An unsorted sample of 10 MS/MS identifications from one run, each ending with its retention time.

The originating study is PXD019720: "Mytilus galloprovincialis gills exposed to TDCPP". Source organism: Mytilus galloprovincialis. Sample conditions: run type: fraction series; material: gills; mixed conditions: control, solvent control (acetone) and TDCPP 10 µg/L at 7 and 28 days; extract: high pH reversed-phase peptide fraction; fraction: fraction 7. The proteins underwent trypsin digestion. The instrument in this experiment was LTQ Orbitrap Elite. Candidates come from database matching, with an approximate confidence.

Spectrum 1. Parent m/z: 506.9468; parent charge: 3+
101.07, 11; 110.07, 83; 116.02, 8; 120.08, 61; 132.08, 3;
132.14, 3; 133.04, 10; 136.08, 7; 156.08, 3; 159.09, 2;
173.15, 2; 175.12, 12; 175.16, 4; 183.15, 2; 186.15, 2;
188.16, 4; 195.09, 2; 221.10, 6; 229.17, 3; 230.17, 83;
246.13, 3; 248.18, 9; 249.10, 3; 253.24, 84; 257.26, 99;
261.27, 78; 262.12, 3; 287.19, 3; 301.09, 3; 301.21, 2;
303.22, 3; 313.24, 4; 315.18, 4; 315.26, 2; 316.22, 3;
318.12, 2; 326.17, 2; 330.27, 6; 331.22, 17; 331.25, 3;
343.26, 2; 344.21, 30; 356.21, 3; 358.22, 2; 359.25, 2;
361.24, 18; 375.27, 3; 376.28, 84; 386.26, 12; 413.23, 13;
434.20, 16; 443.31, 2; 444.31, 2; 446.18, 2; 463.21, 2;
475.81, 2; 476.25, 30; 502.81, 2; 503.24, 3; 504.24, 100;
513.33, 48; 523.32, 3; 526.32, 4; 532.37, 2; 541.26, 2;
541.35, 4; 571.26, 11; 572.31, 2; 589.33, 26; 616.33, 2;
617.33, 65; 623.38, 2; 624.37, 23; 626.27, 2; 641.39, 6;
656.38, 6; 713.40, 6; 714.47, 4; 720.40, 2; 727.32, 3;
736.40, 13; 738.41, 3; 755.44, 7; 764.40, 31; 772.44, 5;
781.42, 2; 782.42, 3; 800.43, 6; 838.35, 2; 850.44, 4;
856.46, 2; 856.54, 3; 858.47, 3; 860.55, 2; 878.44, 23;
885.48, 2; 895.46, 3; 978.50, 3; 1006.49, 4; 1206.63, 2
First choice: (tmt)-NC(cam)LFNQHK(tmt) (confident, 99%)
Matched peaks: 101.07 is immonium Q | 110.07 is immonium H | 120.08 is immonium F | 133.04 is immonium C(cam) | 230.17 is whole tag | 262.12 is int(FN) | 316.22 is a1 | 344.21 is b1 | 359.25 is y1-NH3 | 376.28 is y1 | 476.25 is a2 | 504.24 is b2 | 513.33 is y2 | 589.33 is a3 | 617.33 is b3 | 623.38 is y3-H2O | 624.37 is y3-NH3 | 641.39 is y3 | 736.40 is a4 | 738.41 is y4-NH3 | 755.44 is y4 | 764.40 is b4 | 850.44 is a5 | 878.44 is b5 | 885.48 is y5-NH3 | 978.50 is a6 | 1006.49 is b6
Recorded at 69.3 min

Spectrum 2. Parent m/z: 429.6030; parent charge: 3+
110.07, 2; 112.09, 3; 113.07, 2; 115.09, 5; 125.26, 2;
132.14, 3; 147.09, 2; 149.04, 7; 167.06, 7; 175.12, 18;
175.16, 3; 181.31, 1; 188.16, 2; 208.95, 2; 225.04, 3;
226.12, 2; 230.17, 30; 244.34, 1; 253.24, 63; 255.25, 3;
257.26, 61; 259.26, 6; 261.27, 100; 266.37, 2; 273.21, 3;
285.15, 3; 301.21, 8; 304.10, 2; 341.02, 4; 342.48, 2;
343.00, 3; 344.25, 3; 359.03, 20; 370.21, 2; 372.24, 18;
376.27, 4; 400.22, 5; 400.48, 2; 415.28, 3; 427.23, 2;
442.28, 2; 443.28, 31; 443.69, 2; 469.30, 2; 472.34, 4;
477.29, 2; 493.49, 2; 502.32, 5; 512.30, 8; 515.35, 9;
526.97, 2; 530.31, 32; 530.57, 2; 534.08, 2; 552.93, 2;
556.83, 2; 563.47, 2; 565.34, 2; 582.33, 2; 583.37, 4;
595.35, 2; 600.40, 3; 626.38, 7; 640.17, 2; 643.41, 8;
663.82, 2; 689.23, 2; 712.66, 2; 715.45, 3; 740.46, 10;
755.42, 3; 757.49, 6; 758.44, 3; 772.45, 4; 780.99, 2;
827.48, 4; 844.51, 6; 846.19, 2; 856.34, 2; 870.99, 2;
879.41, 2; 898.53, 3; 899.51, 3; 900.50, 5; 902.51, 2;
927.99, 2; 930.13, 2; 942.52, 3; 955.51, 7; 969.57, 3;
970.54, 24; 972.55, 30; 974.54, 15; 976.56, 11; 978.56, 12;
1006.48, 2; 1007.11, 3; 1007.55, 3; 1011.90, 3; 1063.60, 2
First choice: (tmt)-AAASPQK(tmt)R (confident, 99%)
Matched peaks: 112.09 is immonium R-NH3 | 175.12 is y1 | 230.17 is whole tag | 273.21 is a1 | 301.21 is b1 | 344.25 is a2 | 372.24 is b2 | 415.28 is a3 | 443.28 is b3 | 502.32 is a4 | 512.30 is b4-H2O | 515.35 is y2-NH3 | 530.31 is b4 | 583.37 is int(PQK(tmt)) | 643.41 is y3-NH3 | 740.46 is y4-NH3 | 755.42 is b6 | 757.49 is y4 | 844.51 is y5 | 898.53 is y6-NH3 | 969.57 is y7-NH3
Recorded at 23.9 min

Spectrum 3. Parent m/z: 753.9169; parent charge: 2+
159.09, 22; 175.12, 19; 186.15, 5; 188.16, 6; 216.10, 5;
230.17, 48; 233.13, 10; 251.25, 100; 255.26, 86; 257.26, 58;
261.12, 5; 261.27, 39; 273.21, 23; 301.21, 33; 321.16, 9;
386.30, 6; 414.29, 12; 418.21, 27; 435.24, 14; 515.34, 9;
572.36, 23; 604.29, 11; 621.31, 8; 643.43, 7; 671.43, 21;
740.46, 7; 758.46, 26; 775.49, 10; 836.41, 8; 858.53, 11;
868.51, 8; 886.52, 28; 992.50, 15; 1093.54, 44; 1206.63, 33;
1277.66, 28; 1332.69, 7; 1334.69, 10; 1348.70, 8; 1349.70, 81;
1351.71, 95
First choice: (tmt)-AITGVSQWPYR (confident, 99%)
Matched peaks: 159.09 is immonium W | 175.12 is y1 | 216.10 is int(SQ) | 230.17 is whole tag | 233.13 is int(PY-CO) | 261.12 is int(PY) | 273.21 is a1 | 301.21 is b1 | 321.16 is y2-NH3 | 386.30 is a2 | 414.29 is b2 | 418.21 is y3-NH3 | 435.24 is y3 | 515.34 is b3 | 572.36 is b4 | 604.29 is y4-NH3 | 621.31 is y4 | 643.43 is a5 | 671.43 is b5 | 740.46 is b6-H2O | 758.46 is b6 | 836.41 is y6 | 858.53 is a7 | 868.51 is b7-H2O | 886.52 is b7 | 992.50 is y8 | 1093.54 is y9 | 1206.63 is y10
Recorded at 125.8 min

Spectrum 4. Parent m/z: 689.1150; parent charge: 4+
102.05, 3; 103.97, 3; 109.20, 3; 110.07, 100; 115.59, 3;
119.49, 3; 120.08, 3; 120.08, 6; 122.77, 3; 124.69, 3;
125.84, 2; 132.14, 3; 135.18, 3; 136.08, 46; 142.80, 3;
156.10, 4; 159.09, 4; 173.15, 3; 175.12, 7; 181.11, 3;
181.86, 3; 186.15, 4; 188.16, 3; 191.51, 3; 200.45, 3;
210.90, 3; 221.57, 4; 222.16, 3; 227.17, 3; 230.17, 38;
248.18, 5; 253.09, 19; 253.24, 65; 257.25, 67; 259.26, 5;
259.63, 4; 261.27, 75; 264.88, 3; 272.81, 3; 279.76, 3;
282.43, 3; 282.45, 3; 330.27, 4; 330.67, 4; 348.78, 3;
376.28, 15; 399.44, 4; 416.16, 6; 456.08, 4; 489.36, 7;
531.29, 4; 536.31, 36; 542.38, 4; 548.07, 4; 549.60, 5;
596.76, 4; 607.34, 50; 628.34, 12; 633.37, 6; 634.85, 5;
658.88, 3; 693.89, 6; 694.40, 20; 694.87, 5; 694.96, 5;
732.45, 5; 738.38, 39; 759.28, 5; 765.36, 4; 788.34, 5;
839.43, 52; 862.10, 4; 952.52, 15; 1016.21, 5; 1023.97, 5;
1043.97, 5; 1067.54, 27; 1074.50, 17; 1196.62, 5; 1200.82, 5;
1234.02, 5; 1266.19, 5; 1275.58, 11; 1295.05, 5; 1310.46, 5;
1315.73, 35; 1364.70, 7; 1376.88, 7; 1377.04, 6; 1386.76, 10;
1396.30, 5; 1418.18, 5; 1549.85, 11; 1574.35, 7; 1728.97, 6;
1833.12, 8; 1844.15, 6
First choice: (tmt)-K(tmt)LGQWEDAYHDLTMAC(cam)K(tmt) (confident, 99%)
Matched peaks: 102.05 is immonium E | 110.07 is immonium H | 136.08 is immonium Y | 159.09 is immonium W | 230.17 is whole tag | 253.09 is int(HD) | 376.28 is y1 | 416.16 is int(YHD) | 536.31 is y2 | 607.34 is y3 | 693.89 is b8^2+ | 738.38 is y4 | 839.43 is y5 | 952.52 is y6 | 1067.54 is y7 | 1315.73 is b7 | 1386.76 is b8 | 1549.85 is b9
Recorded at 147.1 min

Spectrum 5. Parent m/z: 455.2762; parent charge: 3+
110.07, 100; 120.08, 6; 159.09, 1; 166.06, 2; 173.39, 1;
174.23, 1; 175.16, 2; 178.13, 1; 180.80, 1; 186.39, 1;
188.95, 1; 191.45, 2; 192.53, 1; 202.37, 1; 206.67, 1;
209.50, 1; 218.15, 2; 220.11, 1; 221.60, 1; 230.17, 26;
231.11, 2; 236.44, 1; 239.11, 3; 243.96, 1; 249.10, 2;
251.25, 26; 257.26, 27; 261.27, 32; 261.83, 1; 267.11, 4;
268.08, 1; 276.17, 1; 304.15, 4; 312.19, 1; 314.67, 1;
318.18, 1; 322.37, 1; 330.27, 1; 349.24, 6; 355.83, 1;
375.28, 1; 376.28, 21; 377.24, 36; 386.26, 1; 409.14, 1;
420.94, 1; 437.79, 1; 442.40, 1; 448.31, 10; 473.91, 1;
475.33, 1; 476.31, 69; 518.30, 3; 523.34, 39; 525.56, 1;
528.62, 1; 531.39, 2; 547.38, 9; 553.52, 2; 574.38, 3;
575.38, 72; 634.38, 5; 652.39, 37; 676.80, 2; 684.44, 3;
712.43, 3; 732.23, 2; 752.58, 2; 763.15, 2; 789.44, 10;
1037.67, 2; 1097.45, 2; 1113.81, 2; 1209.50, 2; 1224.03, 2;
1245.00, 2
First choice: (tmt)-FVVHEFK(tmt) (confident, 99%)
Matched peaks: 110.07 is immonium H | 120.08 is immonium F | 230.17 is whole tag | 239.11 is int(HE-CO) | 249.10 is int(HE-H2O) | 267.11 is int(HE) | 318.18 is y3-NH3^2+ | 349.24 is a1 | 376.28 is y1 | 377.24 is b1 | 448.31 is a2 | 476.31 is b2 | 523.34 is y2 | 547.38 is a3 | 575.38 is b3 | 634.38 is y3-H2O | 652.39 is y3 | 684.44 is a4 | 712.43 is b4 | 789.44 is y4
Recorded at 101.7 min

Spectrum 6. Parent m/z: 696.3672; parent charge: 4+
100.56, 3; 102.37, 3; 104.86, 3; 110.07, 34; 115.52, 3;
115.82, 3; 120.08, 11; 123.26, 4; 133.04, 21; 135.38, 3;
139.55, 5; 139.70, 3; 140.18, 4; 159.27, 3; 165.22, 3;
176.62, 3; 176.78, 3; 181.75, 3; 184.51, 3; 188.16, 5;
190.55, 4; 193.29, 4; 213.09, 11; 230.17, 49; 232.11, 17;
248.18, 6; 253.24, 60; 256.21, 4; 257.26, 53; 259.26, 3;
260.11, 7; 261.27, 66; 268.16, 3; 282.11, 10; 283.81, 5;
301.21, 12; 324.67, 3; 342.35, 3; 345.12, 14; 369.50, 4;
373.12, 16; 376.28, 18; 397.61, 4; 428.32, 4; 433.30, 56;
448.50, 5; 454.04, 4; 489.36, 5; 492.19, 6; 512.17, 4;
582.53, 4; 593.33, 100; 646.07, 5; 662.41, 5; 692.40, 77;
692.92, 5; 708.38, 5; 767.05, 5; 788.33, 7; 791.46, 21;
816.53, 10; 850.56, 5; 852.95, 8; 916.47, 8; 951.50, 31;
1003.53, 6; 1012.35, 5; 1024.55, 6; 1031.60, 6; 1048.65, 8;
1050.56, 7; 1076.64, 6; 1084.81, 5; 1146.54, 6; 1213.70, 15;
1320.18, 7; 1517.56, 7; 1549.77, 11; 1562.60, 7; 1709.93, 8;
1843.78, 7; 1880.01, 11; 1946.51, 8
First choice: (tmt)-ATGK(tmt)PYHPDC(cam)FVC(cam)VVC(cam)GK(tmt) (confident, 99%)
Matched peaks: 110.07 is immonium H | 120.08 is immonium F | 133.04 is immonium C(cam) | 230.17 is whole tag | 301.21 is b1 | 373.12 is int(PDC(cam)) | 376.28 is y1 | 433.30 is y2 | 593.33 is y3 | 692.40 is y4 | 791.46 is y5 | 816.53 is b4 | 916.47 is b12^2+ | 951.50 is y6 | 1048.65 is a6 | 1050.56 is y7 | 1076.64 is b6 | 1213.70 is b7
Recorded at 110.8 min

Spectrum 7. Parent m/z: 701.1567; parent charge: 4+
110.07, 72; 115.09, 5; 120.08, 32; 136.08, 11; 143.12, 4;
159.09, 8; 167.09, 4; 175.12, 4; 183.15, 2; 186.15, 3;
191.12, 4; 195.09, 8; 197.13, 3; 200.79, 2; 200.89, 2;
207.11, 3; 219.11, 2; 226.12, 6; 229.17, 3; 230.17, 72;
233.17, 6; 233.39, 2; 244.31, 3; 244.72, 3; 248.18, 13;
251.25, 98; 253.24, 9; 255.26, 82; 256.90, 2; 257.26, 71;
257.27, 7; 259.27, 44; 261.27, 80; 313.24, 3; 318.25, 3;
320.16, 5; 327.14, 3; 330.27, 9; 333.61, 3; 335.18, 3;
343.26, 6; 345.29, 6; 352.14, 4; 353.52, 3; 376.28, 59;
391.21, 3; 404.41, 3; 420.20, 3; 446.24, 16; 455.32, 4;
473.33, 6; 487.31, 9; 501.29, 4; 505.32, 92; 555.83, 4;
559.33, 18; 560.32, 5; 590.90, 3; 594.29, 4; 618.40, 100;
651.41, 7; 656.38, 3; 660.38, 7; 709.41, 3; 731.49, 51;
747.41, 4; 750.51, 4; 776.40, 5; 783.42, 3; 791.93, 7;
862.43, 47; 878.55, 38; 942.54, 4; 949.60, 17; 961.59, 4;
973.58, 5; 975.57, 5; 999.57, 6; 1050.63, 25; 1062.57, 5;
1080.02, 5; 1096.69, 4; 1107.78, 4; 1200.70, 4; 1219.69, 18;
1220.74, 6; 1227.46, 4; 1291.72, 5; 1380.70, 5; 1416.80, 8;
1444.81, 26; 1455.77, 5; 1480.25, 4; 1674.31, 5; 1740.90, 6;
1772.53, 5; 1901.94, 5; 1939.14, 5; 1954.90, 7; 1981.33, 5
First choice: (tmt)-TDITSDK(tmt)PQHGITAFLIEK(tmt) (confident, 99%)
Matched peaks: 110.07 is immonium H | 120.08 is immonium F | 167.09 is int(HG-CO) | 191.12 is int(AF-CO) | 195.09 is int(HG) | 219.11 is int(AF) | 226.12 is int(PQ) | 230.17 is whole tag | 320.16 is int(TAF) | 376.28 is y1 | 420.20 is int(PQHG) | 446.24 is b2 | 455.32 is int(K(tmt)P) | 487.31 is y2-H2O | 505.32 is y2 | 559.33 is b3 | 560.32 is int(SDK(tmt)) | 618.40 is y3 | 660.38 is b4 | 731.49 is y4 | 747.41 is b5 | 862.43 is b6 | 878.55 is y5 | 949.60 is y6 | 961.59 is y13-H2O^2+ | 1050.63 is y7 | 1219.69 is b7 | 1220.74 is y9 | 1416.80 is a9 | 1444.81 is b9
Recorded at 139.0 min

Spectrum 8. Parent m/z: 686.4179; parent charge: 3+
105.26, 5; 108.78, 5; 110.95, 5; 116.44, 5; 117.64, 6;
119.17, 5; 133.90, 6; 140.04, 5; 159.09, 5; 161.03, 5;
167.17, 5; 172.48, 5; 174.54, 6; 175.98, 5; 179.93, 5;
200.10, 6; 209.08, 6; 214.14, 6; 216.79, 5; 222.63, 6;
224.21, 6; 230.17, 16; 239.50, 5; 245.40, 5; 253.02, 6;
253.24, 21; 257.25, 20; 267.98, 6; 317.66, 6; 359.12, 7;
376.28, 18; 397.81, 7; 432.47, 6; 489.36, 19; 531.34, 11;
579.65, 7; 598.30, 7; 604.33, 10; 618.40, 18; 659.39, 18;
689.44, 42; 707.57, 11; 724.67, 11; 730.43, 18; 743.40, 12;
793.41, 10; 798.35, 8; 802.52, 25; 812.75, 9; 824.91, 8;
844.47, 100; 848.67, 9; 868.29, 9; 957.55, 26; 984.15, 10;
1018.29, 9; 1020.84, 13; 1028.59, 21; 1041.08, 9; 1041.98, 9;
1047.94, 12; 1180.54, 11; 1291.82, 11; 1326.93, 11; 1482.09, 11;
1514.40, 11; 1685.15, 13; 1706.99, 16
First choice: (tmt)-LTSQANIAQVLAELK(tmt) (confident, 99%)
Matched peaks: 200.10 is int(QA) | 230.17 is whole tag | 376.28 is y1 | 489.36 is y2 | 531.34 is b3 | 618.40 is y3 | 659.39 is b4 | 689.44 is y4 | 730.43 is b5 | 802.52 is y5 | 844.47 is b6 | 957.55 is b7 | 1028.59 is b8
Recorded at 201.8 min

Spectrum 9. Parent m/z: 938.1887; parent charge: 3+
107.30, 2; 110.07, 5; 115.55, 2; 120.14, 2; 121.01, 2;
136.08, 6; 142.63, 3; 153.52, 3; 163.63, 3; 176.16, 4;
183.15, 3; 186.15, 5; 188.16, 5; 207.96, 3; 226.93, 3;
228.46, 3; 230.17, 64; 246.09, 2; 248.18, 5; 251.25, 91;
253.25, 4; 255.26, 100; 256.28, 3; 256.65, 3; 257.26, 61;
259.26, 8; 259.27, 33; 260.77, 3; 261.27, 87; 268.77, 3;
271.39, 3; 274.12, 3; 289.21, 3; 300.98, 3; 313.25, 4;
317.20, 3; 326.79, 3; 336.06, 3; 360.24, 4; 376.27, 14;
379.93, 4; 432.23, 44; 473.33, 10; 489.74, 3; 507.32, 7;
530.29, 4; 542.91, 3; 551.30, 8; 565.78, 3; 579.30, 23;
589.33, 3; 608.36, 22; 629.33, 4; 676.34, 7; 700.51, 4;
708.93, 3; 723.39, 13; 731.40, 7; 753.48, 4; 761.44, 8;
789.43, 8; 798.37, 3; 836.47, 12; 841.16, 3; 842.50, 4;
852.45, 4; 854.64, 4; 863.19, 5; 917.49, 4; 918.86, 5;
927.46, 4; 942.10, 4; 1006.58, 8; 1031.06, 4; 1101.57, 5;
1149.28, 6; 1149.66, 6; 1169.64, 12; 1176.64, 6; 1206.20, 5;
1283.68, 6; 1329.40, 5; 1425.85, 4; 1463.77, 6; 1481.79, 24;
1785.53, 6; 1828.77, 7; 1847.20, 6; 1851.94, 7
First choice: (tmt)-SDFPLQGK(tmt)PTNYGLLDTMK(tmt) (confident, 99%)
Matched peaks: 136.08 is immonium Y | 230.17 is whole tag | 289.21 is a1 | 317.20 is b1 | 376.27 is y1 | 432.23 is b2 | 507.32 is y2 | 551.30 is a3 | 579.30 is b3 | 608.36 is y3 | 676.34 is b4 | 723.39 is y4 | 753.48 is int(PLQGK(tmt)) | 761.44 is a5 | 789.43 is b5 | 836.47 is y5 | 917.49 is b6 | 1006.58 is y7 | 1169.64 is y8 | 1283.68 is y9 | 1463.77 is y11-H2O | 1481.79 is y11
Recorded at 158.6 min

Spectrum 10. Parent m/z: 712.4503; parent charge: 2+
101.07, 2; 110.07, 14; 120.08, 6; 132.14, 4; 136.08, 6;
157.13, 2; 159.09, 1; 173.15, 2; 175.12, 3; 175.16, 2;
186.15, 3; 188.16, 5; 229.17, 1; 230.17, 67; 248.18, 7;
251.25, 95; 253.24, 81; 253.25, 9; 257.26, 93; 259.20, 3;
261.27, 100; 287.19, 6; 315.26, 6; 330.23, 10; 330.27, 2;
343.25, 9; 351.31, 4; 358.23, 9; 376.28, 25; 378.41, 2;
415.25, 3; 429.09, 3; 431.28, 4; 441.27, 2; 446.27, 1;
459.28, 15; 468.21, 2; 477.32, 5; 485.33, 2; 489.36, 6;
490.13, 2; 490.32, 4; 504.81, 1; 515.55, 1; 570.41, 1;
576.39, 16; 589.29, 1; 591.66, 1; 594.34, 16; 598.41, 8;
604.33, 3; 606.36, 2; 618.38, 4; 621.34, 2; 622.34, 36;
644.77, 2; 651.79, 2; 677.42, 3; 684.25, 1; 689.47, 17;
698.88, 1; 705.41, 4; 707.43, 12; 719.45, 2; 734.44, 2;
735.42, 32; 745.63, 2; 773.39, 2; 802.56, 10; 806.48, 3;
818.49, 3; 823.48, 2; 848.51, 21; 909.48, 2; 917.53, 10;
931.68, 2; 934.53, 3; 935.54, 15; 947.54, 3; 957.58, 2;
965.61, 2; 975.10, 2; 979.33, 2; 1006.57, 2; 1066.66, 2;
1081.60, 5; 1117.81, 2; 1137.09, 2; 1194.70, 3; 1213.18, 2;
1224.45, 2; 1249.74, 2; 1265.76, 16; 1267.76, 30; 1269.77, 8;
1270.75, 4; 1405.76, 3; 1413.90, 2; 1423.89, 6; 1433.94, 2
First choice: (tmt)-GATYILSIK(tmt) (confident, 99%)
Matched peaks: 136.08 is immonium Y | 230.17 is whole tag | 259.20 is a1 | 287.19 is b1 | 330.23 is a2 | 358.23 is b2 | 376.28 is y1 | 431.28 is a3 | 441.27 is b3-H2O | 459.28 is b3 | 489.36 is y2 | 576.39 is y3 | 594.34 is a4 | 604.33 is b4-H2O | 622.34 is b4 | 689.47 is y4 | 707.43 is a5 | 735.42 is b5 | 802.56 is y5 | 848.51 is b6 | 917.53 is b7-H2O | 935.54 is b7 | 965.61 is y6 | 1423.89 is precursor
Recorded at 138.2 min